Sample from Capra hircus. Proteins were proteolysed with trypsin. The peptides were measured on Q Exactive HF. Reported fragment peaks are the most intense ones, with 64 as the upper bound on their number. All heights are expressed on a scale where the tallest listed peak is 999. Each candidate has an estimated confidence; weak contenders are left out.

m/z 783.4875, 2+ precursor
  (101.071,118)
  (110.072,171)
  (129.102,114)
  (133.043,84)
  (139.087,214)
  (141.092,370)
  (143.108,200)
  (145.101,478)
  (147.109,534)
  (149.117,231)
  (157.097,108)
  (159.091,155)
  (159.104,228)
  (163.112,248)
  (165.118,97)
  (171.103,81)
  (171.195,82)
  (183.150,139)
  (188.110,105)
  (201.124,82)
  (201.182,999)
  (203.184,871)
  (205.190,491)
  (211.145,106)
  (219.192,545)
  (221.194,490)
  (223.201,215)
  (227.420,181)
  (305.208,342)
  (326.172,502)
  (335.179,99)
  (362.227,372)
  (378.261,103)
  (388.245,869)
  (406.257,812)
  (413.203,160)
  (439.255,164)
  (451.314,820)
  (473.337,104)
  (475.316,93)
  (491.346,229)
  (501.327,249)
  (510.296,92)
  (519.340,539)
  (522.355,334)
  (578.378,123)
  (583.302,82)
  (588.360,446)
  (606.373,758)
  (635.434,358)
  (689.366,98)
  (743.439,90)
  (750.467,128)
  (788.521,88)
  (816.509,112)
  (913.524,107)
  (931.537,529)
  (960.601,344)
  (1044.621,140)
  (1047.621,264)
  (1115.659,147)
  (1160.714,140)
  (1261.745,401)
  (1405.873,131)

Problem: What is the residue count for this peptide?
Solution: Residues: 9.

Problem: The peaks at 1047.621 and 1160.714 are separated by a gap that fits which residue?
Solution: The two peaks differ by 113.093; this matches leucine or isoleucine (L/I), residue mass 113.084.

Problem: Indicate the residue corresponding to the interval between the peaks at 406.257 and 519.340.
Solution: Gap of 113.083 observed, consistent with residue mass 113.084 for leucine or isoleucine (L/I).

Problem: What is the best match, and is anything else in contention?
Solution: [+304.2054]-TISPLDLAK[+304.2054] - 99%

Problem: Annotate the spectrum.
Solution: 305.208 is tag ion; 326.172 is internal PLD; 378.261 is a1; 406.257 is b1; 413.203 is internal SPLD; 439.255 is internal PLDL; 451.314 is y1; 491.346 is a2; 501.327 is b2-H2O; 519.340 is b2; 522.355 is y2; 578.378 is a3; 588.360 is b3-H2O; 606.373 is b3; 635.434 is y3; 750.467 is y4; 816.509 is b5; 913.524 is b6-H2O; 931.537 is b6; 960.601 is y6; 1044.621 is b7; 1047.621 is y7; 1115.659 is b8; 1160.714 is y8

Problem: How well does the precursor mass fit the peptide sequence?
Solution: The m/z should be 783.4898 in theory, so the error is -2.9 ppm.

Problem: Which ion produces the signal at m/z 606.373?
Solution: m/z 606.373 is assigned as b3, that is, the first 3 residues (TIS), charge 1+.

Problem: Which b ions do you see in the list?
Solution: b1, b2, b3, b5, b6, b7 and b8.

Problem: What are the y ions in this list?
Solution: y1, y2, y3, y4, y6, y7 and y8.